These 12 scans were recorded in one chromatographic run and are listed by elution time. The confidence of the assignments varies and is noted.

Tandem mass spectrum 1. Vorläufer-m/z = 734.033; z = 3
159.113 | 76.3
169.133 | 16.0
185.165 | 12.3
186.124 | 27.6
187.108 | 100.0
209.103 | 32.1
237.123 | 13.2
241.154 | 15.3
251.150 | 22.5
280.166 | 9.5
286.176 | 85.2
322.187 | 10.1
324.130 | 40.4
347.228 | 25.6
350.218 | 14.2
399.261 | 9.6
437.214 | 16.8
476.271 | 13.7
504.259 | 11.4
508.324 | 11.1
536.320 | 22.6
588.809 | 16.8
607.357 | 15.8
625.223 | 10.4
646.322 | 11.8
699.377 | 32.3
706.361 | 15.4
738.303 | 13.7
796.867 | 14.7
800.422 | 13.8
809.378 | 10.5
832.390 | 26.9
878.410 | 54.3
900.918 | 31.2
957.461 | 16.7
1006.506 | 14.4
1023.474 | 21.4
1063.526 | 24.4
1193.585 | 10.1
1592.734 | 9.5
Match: EGHIPSSTPVTYQ(deam)TPVNNQK as its M+2 isotope
ID confidence: 85%
Modified residues: deamidation on Q13 | Calculated monoisotopic mass: 2197.0651 Da | Cleavages seen: 7 of 19 | Order not fixed by the main ion series: E1-G2, P5-T8, P9-V10, T11-Q13, P15-K20
Peak identities: 324.130: b(3); 437.214: b(4); 699.377: y(6); 800.422: y(7); 809.378: b(8); 1006.506: y(18)^2; 1193.585: y(10)

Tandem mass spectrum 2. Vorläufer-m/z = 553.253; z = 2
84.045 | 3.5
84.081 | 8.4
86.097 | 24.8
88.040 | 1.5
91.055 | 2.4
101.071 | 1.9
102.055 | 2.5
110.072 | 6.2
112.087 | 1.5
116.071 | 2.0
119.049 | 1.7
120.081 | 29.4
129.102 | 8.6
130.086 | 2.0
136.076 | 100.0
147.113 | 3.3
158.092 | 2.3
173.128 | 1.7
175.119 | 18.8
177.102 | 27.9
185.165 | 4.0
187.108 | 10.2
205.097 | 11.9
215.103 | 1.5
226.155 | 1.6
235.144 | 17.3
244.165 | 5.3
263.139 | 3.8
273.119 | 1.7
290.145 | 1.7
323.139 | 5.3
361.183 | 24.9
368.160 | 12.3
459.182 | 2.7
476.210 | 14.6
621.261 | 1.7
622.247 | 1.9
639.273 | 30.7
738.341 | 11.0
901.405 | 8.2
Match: GFYVYN(deam)ADR
ID confidence: 99%
Modified residues: deamidation on N6 | Calculated monoisotopic mass: 1104.4876 Da | Cleavages seen: 7 of 8 | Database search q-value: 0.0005 | Order not fixed by the main ion series: G1-F2
Peak identities: 88.040: imm D; 112.087: imm R-NH3; 120.081: imm F; 136.076: imm Y; 158.092: y(1)-NH3; 175.119: y(1); 177.102: a(2); 205.097: b(2); 235.144: YV-CO internal; 263.139: YV internal; 273.119: y(2)-NH3; 290.145: y(2); 361.183: y(3); 368.160: b(3); 459.182: y(4)-NH3; 476.210: y(4); 621.261: y(5)-H2O; 622.247: y(5)-NH3; 639.273: y(5); 738.341: y(6); 901.405: y(7)

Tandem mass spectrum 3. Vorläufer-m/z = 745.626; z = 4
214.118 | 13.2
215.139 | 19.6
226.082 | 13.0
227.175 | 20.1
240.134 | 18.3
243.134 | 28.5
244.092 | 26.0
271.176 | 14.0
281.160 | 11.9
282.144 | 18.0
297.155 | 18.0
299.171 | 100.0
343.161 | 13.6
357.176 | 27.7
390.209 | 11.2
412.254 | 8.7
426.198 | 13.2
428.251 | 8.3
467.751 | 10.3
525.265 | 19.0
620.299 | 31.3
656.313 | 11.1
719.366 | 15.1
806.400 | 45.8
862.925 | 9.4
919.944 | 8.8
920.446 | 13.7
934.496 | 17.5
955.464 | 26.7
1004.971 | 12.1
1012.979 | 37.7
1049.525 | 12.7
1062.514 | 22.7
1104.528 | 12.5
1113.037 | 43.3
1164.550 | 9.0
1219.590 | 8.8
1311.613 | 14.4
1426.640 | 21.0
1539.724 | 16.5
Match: NALLENVTVDANGKIDFDDKSVTENTR as its M+1 isotope
ID confidence: 99%
Modified residues: none | Calculated monoisotopic mass: 2977.4629 Da | Cleavages seen: 19 of 26 | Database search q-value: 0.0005 | Organism: Roseburia intestinalis | Order not fixed by the main ion series: N1-L3, N6-V7, G13-K14, T23-E24, N25-R27
Peak identities: 214.118: NV internal; 215.139: LE-CO internal; 226.082: EN-H2O internal; 227.175: LL internal; 243.134: LE internal; 244.092: EN internal; 271.176: a(3); 281.160: b(3)-H2O; 282.144: b(3)-NH3; 299.171: b(3); 343.161: ENV internal; 357.176: LEN internal; 390.209: y(3); 412.254: b(4); 467.751: y(8)^2; 525.265: y(9)^2; 620.299: y(5); 656.313: y(11)^2; 719.366: y(6); 806.400: y(7); 862.925: y(15)^2; 919.944: y(16)^2; 920.446: y(16)^2 M+1; 934.496: y(8); 955.464: y(17)^2; 1012.979: y(18)^2; 1049.525: y(9); 1062.514: y(19)^2; 1104.528: y(20)-NH3^2; 1113.037: y(20)^2; 1164.550: y(10); 1219.590: y(22)^2; 1311.613: y(11); 1426.640: y(12); 1539.724: y(13)

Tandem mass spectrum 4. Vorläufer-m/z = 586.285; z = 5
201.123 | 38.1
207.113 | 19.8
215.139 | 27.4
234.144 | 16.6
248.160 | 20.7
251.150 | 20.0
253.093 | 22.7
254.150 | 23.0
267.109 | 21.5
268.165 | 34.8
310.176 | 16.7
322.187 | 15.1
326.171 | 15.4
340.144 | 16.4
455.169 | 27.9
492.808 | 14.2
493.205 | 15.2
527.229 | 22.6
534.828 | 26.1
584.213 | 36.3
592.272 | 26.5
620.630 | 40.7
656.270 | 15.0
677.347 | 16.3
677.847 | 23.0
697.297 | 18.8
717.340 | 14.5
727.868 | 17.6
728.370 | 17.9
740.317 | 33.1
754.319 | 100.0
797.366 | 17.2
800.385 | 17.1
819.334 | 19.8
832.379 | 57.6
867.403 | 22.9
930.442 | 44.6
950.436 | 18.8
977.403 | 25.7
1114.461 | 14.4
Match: AMHDELGITVPVALHLDHGTYEGC(cam)YK as its M+1 isotope
ID confidence: 99%
Modified residues: carbamidomethylation on C24 | Calculated monoisotopic mass: 2925.3789 Da | Cleavages seen: 15 of 25 | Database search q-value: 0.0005 | Organism: Roseburia intestinalis | Order not fixed by the main ion series: A1-H3, T9-V10, P11-V12, A13-L14, H15-D17, G19-T20, G23-C24, Y25-K26
Peak identities: 201.123: TV internal; 215.139: IT internal; 251.150: LH internal; 253.093: HD internal; 268.165: PVA internal; 310.176: y(2); 322.187: ALH internal; 340.144: b(3); 455.169: b(4); 527.229: y(4); 584.213: b(5); 620.630: y(16)^3; 656.270: y(5); 697.297: b(6); 740.317: y(12)^2; 754.319: b(7); 819.334: y(6); 832.379: y(14)^2; 867.403: b(8); 930.442: y(16)^2; 950.436: b(9)-H2O; 977.403: y(8); 1114.461: y(9)

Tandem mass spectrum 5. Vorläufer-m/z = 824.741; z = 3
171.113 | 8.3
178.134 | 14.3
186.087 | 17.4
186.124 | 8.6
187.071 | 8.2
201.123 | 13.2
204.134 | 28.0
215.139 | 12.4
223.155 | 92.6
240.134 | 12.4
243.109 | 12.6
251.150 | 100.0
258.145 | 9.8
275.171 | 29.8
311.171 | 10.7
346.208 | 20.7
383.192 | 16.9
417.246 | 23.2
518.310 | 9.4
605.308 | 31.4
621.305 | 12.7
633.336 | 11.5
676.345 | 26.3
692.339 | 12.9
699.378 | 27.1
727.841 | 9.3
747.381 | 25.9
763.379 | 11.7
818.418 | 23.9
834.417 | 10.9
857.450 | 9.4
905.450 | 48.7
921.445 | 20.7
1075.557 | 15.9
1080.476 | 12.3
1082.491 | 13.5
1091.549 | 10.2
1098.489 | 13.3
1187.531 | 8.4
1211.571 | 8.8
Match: HIPGIDM(ox)SSGSLGQGLSAAAGMAAAGK as its M+1 isotope
ID confidence: 95%
Modified residues: oxidation on M7 | Calculated monoisotopic mass: 2470.1944 Da | Cleavages seen: 15 of 26 | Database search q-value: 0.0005 | Organism: Roseburia intestinalis | Order not fixed by the main ion series: H1-I2, P3-I5, M7-S11, G13-Q14, G15-L16, G21-M22, G26-K27
Peak identities: 171.113: GI internal; 186.087: GQ internal; 186.124: y(2)-H2O; 201.123: SL internal; 204.134: y(2); 223.155: a(2); 243.109: GQG internal; 251.150: b(2); 258.145: y(3)-NH3; 275.171: y(3); 346.208: y(4); 383.192: PGID internal; 417.246: y(5); 518.310: b(5); 605.308: y(7); 633.336: b(6); 676.345: y(8); 747.381: y(9); 818.418: y(10); 905.450: y(11); 1075.557: y(13); 1080.476: b(11)-H2O; 1098.489: b(11); 1211.571: b(12)

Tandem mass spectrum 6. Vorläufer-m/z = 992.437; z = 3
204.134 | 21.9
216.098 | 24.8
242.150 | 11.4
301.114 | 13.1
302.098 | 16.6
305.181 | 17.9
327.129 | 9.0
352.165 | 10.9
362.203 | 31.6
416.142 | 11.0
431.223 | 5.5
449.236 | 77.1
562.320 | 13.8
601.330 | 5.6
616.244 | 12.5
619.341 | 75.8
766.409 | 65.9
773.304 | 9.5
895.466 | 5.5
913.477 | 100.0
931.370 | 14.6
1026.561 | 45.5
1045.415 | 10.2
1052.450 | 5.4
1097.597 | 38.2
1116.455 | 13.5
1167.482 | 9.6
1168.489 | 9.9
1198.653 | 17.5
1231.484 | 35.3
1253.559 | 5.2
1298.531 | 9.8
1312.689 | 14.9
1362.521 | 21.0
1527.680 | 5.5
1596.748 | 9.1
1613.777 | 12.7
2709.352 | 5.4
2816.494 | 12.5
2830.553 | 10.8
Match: GIASM(ox)HC(cam)SANADMN(deam)GENTAIFFGLSGTGK
ID confidence: 90%
Modified residues: oxidation on M5, carbamidomethylation on C7 and deamidation on N14 | Calculated monoisotopic mass: 2974.2895 Da | Cleavages seen: 19 of 28 | Organism: Roseburia intestinalis | Order not fixed by the main ion series: G1-A3, S4-C7, S8-A9, N14-E16, G28-K29
Peak identities: 204.134: y(2); 216.098: NT internal; 242.150: b(3); 301.114: NAD internal; 302.098: N(deam)GE internal; 305.181: y(3); 352.165: FFG internal; 362.203: y(4); 416.142: N(deam)GEN internal; 431.223: y(5)-H2O; 449.236: y(5); 562.320: y(6); 601.330: y(7)-H2O; 616.244: b(12)^2; 619.341: y(7); 766.409: y(8); 773.304: b(7); 895.466: y(9)-H2O; 913.477: y(9); 931.370: b(9); 1026.561: y(10); 1045.415: b(10); 1052.450: b(11)-CH4SO; 1097.597: y(11); 1116.455: b(11); 1167.482: b(12)-CH4SO; 1168.489: b(12)-CH4SO M+1; 1198.653: y(12); 1231.484: b(12); 1298.531: b(13)-CH4SO; 1312.689: y(13); 1362.521: b(13); 1596.748: y(16)-NH3; 1613.777: y(16)

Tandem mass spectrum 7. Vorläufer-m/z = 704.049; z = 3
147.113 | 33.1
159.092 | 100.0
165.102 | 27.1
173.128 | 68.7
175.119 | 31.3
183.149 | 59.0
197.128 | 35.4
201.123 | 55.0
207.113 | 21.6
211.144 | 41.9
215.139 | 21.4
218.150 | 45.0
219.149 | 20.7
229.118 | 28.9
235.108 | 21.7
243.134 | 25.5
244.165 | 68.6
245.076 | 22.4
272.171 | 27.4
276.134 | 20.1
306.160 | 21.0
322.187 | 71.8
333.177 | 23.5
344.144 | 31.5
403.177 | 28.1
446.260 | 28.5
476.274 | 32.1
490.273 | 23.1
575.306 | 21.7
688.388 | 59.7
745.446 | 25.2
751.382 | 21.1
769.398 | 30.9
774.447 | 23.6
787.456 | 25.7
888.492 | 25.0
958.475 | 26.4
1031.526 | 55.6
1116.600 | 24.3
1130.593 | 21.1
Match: FQDHKLPLVDEVIELDAK as its M+1 isotope
ID confidence: 99%
Modified residues: none | Calculated monoisotopic mass: 2108.1154 Da | Cleavages seen: 11 of 17 | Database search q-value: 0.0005 | Organism: Roseburia intestinalis | Order not fixed by the main ion series: F1-Q2, D3-L6, P7-L8, D10-E11
Peak identities: 147.113: y(1); 201.123: y(2)-NH3; 218.150: y(2); 276.134: b(2); 333.177: y(3); 344.144: VDE internal; 446.260: y(4); 490.273: b(8)^2; 575.306: y(5); 688.388: y(6); 751.382: b(6)-H2O; 769.398: b(6); 787.456: y(7); 1031.526: y(9); 1130.593: y(10)

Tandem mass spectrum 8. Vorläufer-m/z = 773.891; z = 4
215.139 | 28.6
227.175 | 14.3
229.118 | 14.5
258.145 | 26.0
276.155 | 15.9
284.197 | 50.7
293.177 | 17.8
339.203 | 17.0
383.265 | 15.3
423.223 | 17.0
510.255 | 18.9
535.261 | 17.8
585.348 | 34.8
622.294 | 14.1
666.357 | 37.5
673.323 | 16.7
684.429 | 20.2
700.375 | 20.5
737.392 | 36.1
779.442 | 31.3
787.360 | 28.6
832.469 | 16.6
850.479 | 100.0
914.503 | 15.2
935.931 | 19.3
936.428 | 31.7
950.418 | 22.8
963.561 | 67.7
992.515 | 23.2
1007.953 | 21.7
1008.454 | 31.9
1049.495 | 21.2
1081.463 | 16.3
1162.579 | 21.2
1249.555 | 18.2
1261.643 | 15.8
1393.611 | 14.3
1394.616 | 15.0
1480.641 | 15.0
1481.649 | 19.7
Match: ISGHTGLLALIGSPVGHSGSPAMYNYSFEK as its M+2 isotope
ID confidence: 99%
Modified residues: none | Calculated monoisotopic mass: 3089.5281 Da | Cleavages seen: 17 of 29 | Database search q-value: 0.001 | Order not fixed by the main ion series: I1-G3, H4-L7, G12-S13, P14-H17, G19-S20, P21-A22, E29-K30
Peak identities: 227.175: LL internal; 258.145: b(3); 276.155: y(2); 284.197: GLL internal; 423.223: y(3); 510.255: y(4); 535.261: b(6)-H2O; 666.357: b(7); 673.323: y(5); 779.442: b(8); 787.360: y(6); 832.469: b(9)-H2O; 850.479: b(9); 935.931: y(17)^2; 936.428: y(17)^2 M+1; 950.418: y(7); 963.561: b(10); 1007.953: y(19)^2; 1008.454: y(19)^2 M+1; 1081.463: y(8); 1249.555: y(10); 1393.611: y(12); 1394.616: y(12) M+1; 1480.641: y(13); 1481.649: y(13) M+1

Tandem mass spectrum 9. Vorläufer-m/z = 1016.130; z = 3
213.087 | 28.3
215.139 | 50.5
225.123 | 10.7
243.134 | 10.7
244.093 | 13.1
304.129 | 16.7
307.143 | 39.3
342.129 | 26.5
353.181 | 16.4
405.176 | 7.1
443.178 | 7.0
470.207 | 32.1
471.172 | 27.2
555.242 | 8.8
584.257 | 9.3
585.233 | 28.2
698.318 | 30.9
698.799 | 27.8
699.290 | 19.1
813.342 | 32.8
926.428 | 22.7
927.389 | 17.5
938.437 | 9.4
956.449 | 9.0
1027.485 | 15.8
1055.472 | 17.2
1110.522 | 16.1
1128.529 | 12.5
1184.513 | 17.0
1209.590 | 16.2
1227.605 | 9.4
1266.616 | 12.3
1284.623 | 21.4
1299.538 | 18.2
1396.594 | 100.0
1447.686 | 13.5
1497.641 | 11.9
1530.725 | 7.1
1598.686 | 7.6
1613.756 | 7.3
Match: EIQDSFVHATVGYTTPDEELDLDYC(cam)K as its M+1 isotope
ID confidence: 99%
Modified residues: carbamidomethylation on C25 | Calculated monoisotopic mass: 3044.3597 Da | Cleavages seen: 18 of 25 | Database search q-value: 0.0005 | Organism: Roseburia intestinalis | Order not fixed by the main ion series: E1-I2, Q3-H8, C25-K26
Peak identities: 213.087: PD internal; 215.139: a(2); 225.123: b(2)-H2O; 243.134: b(2); 244.093: QD internal; 307.143: y(2); 342.129: PDE internal; 353.181: b(3)-H2O; 443.178: TPDE internal; 470.207: y(3); 471.172: PDEE internal; 555.242: b(5)-H2O; 584.257: PDEEL internal; 585.233: y(4); 698.318: y(5); 698.799: y(11)^2; 813.342: y(6); 926.428: y(7); 938.437: b(8)-H2O; 956.449: b(8); 1027.485: b(9); 1055.472: y(8); 1110.522: b(10)-H2O; 1128.529: b(10); 1184.513: y(9); 1209.590: b(11)-H2O; 1227.605: b(11); 1266.616: b(12)-H2O; 1284.623: b(12); 1299.538: y(10); 1396.594: y(11); 1447.686: b(13); 1497.641: y(12); 1530.725: b(14)-H2O; 1598.686: y(13)

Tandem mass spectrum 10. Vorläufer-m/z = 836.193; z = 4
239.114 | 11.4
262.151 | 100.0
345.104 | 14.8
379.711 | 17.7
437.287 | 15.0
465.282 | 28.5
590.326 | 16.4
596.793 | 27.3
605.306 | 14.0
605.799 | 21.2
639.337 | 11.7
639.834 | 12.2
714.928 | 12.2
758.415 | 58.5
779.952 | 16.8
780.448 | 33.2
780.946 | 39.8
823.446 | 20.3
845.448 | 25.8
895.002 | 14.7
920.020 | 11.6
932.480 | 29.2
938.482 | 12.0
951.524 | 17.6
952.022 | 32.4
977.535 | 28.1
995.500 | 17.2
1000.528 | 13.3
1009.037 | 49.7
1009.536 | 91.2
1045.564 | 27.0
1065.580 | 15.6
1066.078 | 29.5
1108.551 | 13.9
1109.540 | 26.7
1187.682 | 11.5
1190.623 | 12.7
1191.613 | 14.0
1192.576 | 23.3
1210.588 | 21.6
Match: no reliable match

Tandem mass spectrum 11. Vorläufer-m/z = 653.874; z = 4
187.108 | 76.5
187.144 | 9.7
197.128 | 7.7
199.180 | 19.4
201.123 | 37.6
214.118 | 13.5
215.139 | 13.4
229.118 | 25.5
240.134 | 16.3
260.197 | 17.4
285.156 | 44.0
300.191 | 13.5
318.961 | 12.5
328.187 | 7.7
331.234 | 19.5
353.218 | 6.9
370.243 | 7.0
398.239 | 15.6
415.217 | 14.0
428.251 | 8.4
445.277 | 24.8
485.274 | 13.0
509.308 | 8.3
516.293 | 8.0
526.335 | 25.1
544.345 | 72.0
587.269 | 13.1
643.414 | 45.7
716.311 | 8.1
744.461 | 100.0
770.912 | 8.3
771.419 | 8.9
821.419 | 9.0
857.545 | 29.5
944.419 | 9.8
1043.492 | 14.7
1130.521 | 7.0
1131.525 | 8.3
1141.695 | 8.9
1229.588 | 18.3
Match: SVIDVEKDEDVKLNGLITVVNALK as its M+1 isotope
ID confidence: 99%
Modified residues: none | Calculated monoisotopic mass: 2610.4480 Da | Cleavages seen: 15 of 23 | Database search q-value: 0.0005 | Order not fixed by the main ion series: S1-V2, V5-K7, D8-D10, K12-L13, N14-G15, L23-K24
Peak identities: 187.108: b(2); 187.144: IT-CO internal; 197.128: IT-H2O internal; 201.123: TV internal; 214.118: VN internal; 215.139: IT internal; 229.118: ID internal; 260.197: y(2); 285.156: LNG internal; 300.191: b(3); 328.187: VID internal; 331.234: y(3); 398.239: LNGL internal; 415.217: b(4); 428.251: y(4)-NH3; 445.277: y(4); 544.345: y(5); 643.414: y(6); 744.461: y(7); 771.419: b(7); 821.419: b(15)^2; 857.545: y(8); 1130.521: b(10); 1131.525: b(10) M+1; 1141.695: y(11); 1229.588: b(11)

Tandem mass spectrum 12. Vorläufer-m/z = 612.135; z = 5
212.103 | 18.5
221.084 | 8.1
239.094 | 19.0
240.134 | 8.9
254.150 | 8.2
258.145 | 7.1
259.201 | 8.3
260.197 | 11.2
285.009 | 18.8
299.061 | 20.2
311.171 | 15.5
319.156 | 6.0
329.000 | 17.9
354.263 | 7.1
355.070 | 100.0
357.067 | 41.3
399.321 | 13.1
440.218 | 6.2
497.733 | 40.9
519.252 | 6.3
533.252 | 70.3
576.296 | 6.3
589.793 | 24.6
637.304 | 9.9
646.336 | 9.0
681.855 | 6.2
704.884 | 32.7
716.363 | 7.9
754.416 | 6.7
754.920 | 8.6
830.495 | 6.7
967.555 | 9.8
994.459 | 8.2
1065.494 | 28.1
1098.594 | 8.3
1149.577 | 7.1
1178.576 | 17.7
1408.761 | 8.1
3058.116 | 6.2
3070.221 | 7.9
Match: IRHDDIEDAIIASVVPNVMHSLEGAIIK as its M+1 isotope
ID confidence: 90%
Modified residues: none | Calculated monoisotopic mass: 3054.6172 Da | Cleavages seen: 13 of 27 | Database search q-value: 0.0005 | Organism: Roseburia intestinalis | Order not fixed by the main ion series: I1-D5, I6-E7, S13-V14, P16-V18, S21-I26, I27-K28
Peak identities: 212.103: PN internal; 240.134: ASV-H2O internal; 258.145: ASV internal; 260.197: y(2); 311.171: VPN internal; 319.156: b(5)^2; 440.218: b(7)^2; 497.733: b(8)^2; 533.252: b(9)^2; 589.793: b(10)^2; 637.304: b(5); 646.336: b(11)^2; 681.855: b(12)^2; 704.884: y(13)^2; 716.363: b(13)-H2O^2; 754.416: y(14)^2; 754.920: y(14)^2 M+1; 830.495: y(8); 967.555: y(9); 994.459: b(8); 1065.494: b(9); 1098.594: y(10); 1178.576: b(10); 1408.761: y(13)

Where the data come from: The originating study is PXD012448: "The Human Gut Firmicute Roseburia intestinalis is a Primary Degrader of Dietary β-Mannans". Organism of origin: Roseburia intestinalis L1-82. The study asks how the gut Firmicute Roseburia intestinalis degrades dietary β-mannans. Cultures grown on YCFA with glucose or acetylated galactoglucomannan (AcGGM) as sole carbon source were compared by label-free proteomics of gel-fractionated proteins. The proteins underwent trypsin digestion. Precursors were fragmented using HCD; instrument: Q Exactive.